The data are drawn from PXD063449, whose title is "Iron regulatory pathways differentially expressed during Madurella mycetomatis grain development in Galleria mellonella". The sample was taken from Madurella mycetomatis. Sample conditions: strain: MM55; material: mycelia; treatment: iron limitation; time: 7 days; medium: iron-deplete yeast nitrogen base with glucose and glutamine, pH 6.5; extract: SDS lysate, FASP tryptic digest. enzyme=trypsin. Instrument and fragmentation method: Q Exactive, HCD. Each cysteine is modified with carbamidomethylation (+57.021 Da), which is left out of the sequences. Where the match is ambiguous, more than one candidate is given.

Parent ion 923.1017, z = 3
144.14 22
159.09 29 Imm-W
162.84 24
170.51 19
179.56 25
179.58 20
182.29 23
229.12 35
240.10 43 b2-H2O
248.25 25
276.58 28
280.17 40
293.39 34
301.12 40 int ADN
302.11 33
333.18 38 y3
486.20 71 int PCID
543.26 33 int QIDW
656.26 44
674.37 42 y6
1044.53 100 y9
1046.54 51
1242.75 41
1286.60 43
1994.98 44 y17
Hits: {"EQIDWTFIDFADNQPCIDLIEGK": "60%"}
Observed mass: 2766.283 Da